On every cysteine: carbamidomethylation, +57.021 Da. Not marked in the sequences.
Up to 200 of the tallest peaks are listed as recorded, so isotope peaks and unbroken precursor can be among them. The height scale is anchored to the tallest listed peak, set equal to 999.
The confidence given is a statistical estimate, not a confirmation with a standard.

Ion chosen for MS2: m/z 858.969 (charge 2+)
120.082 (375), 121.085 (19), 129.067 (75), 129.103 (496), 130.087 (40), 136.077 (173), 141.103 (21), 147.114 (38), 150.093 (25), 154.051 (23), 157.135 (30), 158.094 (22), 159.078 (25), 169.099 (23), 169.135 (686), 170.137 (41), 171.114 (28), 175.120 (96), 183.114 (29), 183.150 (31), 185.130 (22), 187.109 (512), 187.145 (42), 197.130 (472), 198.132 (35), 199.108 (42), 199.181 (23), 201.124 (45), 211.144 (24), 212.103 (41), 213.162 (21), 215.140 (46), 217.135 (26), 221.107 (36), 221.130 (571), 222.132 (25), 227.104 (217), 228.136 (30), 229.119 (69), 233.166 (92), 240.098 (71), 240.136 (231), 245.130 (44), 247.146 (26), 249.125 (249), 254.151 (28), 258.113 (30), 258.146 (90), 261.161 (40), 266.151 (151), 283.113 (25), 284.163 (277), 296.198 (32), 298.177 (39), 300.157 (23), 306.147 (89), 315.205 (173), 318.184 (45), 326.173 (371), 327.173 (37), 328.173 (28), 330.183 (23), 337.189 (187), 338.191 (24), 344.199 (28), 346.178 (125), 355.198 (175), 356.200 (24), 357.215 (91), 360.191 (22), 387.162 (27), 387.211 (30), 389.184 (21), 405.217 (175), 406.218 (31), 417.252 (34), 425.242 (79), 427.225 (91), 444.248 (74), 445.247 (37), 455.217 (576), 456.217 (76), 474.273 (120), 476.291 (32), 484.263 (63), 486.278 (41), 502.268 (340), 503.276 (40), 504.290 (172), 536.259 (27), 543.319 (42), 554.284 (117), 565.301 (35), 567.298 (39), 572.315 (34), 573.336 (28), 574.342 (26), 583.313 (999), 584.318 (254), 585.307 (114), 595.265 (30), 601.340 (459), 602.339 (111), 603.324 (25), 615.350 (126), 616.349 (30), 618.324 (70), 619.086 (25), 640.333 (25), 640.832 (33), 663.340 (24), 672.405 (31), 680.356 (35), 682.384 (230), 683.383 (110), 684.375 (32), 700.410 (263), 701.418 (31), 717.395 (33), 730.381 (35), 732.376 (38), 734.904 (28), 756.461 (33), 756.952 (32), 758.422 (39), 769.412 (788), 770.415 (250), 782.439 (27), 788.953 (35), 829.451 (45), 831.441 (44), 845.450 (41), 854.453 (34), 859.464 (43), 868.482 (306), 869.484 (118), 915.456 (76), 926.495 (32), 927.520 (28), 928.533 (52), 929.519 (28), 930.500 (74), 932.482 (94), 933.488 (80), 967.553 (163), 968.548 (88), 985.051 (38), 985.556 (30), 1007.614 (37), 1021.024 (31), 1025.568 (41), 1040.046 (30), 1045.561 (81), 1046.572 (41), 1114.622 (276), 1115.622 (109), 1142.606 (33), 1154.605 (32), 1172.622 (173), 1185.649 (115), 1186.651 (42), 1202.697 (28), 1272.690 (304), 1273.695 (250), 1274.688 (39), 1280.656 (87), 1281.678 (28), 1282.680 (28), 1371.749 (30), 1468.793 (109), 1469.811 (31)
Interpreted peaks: 187.109 [y2 +PA] | 315.205 [y3 +K] | 444.248 [y4 +E] | 543.319 [y5 +V] | 769.412 [y7 +PE] | 868.482 [y8 +V] | 967.553 [y9 +V] | 1114.622 [y10 +F] | 1185.649 [y11 +A] | 1272.690 [y12 +S] | 1371.749 [y13 +V] | 734.904 [y14 2+ +P] | 249.125 [b2 +TF] | 346.178 [b3 +P] | 169.099 [y2-H2O] | 298.177 [y3-NH3] | 427.225 [y4-NH3] | 585.307 [b6-H2O] | 732.376 [b7-H2O] | 831.441 [b8-H2O] | 221.130 [a2] | 318.184 [a3] | 240.136 [int VSA-H2O] | 258.146 [int VSA] | 266.151 [int PVS-H2O] | 284.163 [int PVS] | 296.198 [int VVP] | 306.147 [int SAF] | 326.173 [int VPE] | 337.189 [int EKP-H2O] | 344.199 [int FPV] | 355.198 [int EKP] | 357.215 [int VEK] | 405.217 [int VSAF] | 417.252 [int AFVV] | 425.242 [int VVPE] | 455.217 [int PEVE] | 502.268 [int PVSAF] | 583.313 [int PEVEK] | 601.340 [int PVSAFV] | 120.082 [Imm-F] | 121.085 [Imm-F M+1] | 222.132 [a2 M+1] | 327.173 [int VPE M+1] | 338.191 [int EKP-H2O M+1] | 356.200 [int EKP M+1] | 406.218 [int VSAF M+1] | 445.247 [y4 M+1] | 456.217 [int PEVE M+1] | 503.276 [int PVSAF M+1] | 584.318 [int PEVEK M+1] | 602.339 [int PVSAFV M+1] | 770.415 [y7 M+1] | 869.484 [y8 M+1] | 968.548 [y9 M+1] | 1115.622 [y10 M+1] | 1186.651 [y11 M+1] | 1273.695 [y12 M+1] | 1274.688 [y12 M+2]
Rank 1: TFPVSAFVVPEVEKPA [near certain]
Formula: C82H125N17O23 | Calculated monoisotopic mass: 1715.9134 Da | Matched intensity: 59% | Bond coverage: 12 of 15 | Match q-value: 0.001 | From protein: (thale cress) hypothetical protein (At1g56580, A0A178WAJ6) | Species: Arabidopsis thaliana | Cleavage: one end was not made by the enzyme | Residues the ladder does not order: T1-F2, P10-E11, P15-A16

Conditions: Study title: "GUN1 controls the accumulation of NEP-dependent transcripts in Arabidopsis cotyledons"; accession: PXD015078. The sample analysed here came from Arabidopsis thaliana. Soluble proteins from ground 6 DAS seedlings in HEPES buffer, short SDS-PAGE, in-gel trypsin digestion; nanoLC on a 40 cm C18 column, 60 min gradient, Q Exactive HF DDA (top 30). Sample details: strain: Col-0; genotype: wild type; material: seedlings (cotyledons); treatment: lincomycin; time: 6 days after sowing; extract: soluble protein fraction. Proteolysis was carried out with trypsin.